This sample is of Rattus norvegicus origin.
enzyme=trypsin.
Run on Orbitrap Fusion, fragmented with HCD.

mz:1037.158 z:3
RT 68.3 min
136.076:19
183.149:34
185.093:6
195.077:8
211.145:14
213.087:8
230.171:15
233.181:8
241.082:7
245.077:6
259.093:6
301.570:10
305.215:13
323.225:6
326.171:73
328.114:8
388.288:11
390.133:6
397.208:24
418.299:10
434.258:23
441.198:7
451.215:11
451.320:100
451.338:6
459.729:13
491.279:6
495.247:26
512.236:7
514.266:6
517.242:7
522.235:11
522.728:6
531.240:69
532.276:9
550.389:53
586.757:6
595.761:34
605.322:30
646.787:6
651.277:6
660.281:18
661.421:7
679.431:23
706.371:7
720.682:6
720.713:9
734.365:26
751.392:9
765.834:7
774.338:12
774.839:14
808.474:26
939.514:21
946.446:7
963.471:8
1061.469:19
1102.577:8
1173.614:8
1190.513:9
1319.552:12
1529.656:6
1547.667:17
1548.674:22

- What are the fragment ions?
  451.320 → y1 +K[TMTpro]
550.389 → y2 +V
679.431 → y3 +E
808.474 → y4 +E
939.514 → y5 +M
1102.577 → y6 +Y
1173.614 → y7 +A
434.258 → b1 +[TMTpro]-E
491.279 → b2 +G
605.322 → b3 +N
734.365 → b4 +E
661.421 → y3-H2O
946.446 → b6-CH4SO
1061.469 → b7-CH4SO
1190.513 → b8-CH4SO
1319.552 → b9-CH4SO
1547.667 → b11-CH4SO
706.371 → a4
326.171 → internal-LDP
390.133 → internal-MEE
397.208 → internal-PLDA
441.198 → internal-DPLD
136.076 → immonium Y
305.215 → intact tag
1548.674 → b11-CH4SO isotope

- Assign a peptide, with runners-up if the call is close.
  #1 [TMTpro]-EGNEM[Oxidation]EDEELDPLDAYMEEVK[TMTpro] (prob. 0.90)

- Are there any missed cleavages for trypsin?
  Count: 0.